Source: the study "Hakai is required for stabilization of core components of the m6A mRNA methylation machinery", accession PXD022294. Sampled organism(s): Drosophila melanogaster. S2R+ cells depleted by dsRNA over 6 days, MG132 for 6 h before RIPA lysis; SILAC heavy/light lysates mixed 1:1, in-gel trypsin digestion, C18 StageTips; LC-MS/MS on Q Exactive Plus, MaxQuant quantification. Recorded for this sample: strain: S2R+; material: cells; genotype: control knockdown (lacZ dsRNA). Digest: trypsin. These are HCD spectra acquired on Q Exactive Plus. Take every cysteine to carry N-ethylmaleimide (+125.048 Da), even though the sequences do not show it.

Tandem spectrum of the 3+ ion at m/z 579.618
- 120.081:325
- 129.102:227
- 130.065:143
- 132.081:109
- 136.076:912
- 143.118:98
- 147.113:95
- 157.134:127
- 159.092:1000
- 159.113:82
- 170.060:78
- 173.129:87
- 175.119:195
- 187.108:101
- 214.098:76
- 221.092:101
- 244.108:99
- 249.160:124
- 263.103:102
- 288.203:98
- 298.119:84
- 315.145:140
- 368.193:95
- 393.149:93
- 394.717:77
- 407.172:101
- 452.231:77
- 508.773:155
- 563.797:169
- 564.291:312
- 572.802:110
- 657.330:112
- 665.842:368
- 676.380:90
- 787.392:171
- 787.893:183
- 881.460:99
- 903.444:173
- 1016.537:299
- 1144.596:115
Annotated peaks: 175.119 -> y1, 288.203 -> y2, 394.717 -> y6++, 452.231 -> y7++, 1016.537 -> y8, 508.773 -> y8++, 1144.596 -> y9, 572.802 -> y9++, 665.842 -> y10++, 787.392 -> y12++, 221.092 -> b2, 407.172 -> b3, 563.797 -> y9-H2O++, 564.291 -> y9-NH3++, 657.330 -> y10-NH3++, 244.108 -> int GW, 315.145 -> int WQ, 136.076 -> imm Y, 159.092 -> imm W, 787.893 -> y12++ isotope
Best hit: YGWWQLDDEQKLR
Match confidence: high
Modifications: none | Molecular formula: C80H113N21O23 | Calculated monoisotopic mass: 1735.8318 Da | Share of listed intensity explained: 67% | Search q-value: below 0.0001 | Species: Drosophila melanogaster